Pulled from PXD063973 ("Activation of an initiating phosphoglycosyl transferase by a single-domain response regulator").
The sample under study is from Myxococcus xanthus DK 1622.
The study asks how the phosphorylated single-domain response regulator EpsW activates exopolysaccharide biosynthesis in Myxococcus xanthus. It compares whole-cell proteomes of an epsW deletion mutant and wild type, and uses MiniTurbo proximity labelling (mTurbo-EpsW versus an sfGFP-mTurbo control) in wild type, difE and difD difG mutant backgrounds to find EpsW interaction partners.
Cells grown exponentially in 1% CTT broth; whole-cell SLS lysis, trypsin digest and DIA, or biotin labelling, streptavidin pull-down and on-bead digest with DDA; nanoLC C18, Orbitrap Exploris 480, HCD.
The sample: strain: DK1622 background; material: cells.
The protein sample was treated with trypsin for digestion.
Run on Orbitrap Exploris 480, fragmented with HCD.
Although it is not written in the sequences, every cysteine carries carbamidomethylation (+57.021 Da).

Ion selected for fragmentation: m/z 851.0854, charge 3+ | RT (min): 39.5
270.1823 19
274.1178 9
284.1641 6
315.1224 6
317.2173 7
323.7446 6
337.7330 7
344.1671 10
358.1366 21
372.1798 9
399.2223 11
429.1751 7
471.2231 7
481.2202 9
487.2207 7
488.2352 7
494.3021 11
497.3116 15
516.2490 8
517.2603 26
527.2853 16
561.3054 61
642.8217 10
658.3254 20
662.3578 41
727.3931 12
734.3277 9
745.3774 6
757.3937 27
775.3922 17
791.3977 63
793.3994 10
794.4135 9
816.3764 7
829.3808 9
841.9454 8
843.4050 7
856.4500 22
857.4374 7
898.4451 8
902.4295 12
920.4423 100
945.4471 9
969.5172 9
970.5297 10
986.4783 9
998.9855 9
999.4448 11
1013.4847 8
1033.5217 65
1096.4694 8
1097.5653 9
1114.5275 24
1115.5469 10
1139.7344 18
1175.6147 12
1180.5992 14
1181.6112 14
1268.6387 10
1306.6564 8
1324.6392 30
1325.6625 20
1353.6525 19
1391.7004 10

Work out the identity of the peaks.
270.1823: b3+ | 317.2173: y3+ | 344.1671: internal PM[+15.9949]V | 358.1366: internal NDQ | 372.1798: internal LEE | 399.2223: b4+ | 471.2231: internal NDQL | 497.3116: y5-CH4SO+ | 517.2603: y9++ | 527.2853: b5+ | 561.3054: y5+ | 658.3254: b6+ | 662.3578: y6+ | 757.3937: b7+ | 791.3977: y7+ | 902.4295: y8-H2O+ | 920.4423: y8+ | 986.4783: b9+ | 1033.5217: y9+ | 1114.5275: b10+ | 1180.5992: y10+ | 1181.6112: y10+ isotope | 1306.6564: y12-H2O+ | 1324.6392: y12+ | 1353.6525: b13-H2O+

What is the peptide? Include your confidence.
GLVEQMVNDQLGSFLEETPM[+15.9949]VAK
P(correct): 0.99
Runners-up: -

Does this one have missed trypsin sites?
It has none.

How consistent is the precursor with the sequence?
m/z (calc) = 851.0855; error = -0.1 ppm.

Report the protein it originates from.
DNA gyrase subunit B (gyrB, O33367), residues 359 to 381.